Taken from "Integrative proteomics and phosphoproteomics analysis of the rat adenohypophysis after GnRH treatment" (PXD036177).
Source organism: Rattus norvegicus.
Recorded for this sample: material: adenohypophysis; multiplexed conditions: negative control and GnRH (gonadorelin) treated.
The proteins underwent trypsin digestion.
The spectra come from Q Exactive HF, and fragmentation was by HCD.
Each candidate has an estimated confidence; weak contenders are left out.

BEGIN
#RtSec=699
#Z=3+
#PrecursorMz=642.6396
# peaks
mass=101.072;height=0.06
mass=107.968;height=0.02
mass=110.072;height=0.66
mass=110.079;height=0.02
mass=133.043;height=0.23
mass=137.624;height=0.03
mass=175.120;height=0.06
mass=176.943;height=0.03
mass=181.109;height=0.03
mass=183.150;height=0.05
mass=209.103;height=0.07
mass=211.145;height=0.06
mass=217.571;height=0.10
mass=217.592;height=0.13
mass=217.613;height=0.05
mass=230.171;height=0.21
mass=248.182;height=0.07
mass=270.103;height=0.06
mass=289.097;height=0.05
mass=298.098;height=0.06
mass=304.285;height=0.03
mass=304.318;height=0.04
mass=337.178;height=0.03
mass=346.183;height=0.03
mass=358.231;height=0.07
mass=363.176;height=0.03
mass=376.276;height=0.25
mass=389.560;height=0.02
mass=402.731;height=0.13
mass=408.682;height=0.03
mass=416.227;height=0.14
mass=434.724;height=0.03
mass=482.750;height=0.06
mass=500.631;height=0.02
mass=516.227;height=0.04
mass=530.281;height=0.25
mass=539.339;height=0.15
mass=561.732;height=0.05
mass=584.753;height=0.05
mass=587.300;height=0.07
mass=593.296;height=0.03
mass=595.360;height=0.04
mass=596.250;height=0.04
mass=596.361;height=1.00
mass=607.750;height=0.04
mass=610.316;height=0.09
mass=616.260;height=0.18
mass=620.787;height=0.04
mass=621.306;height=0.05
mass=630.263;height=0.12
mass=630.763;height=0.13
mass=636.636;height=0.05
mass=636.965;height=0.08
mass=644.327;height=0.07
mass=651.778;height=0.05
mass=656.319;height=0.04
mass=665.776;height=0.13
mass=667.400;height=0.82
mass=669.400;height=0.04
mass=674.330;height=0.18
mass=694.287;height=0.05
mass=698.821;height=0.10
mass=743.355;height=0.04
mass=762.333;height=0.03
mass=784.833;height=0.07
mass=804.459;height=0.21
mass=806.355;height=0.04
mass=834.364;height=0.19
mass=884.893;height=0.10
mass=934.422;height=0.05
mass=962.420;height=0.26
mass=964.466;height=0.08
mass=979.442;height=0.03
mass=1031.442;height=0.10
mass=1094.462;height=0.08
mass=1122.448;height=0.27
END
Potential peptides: {"(+229.16)-QGDGSC(+57.02)QC(+57.02)HAGYK(+229.16)": 0.99}
Monoisotopic mass: 1924.8926 Da | Bond coverage: 11 of 12 | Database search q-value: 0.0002 | From protein: Protein disulfide isomerase Creld2 (Creld2, Q4G063) | Residues: 158-170 | Taxon: Rattus norvegicus | Residues whose order the peaks leave open: G2-D3
Assignments:
596.361  y3
667.400  y4
110.072  imm H
1122.448  b8
962.420  b7
530.281  b3
376.276  y1
133.043  imm C(cam)
804.459  y5
230.171  intact tag
834.364  b6
674.330  b5
539.339  y2
665.776  b10(2+)
630.763  b9(2+)+i
402.731  y5(2+)
630.263  b9(2+)
698.821  y10(2+)
1094.462  a8
636.965  parent-NH3(3+)
587.300  b4
209.103  internal HA
358.231  b1
784.833  y12(2+)
101.072  imm Q
270.103  internal C(+57.02)H-CO
298.098  internal C(+57.02)H
482.750  y6(2+)
289.097  internal C(+57.02)Q
636.636  parent-H2O(3+)
694.287  b11(2+)
934.422  a7
656.319  b5-H2O
181.109  internal HA-CO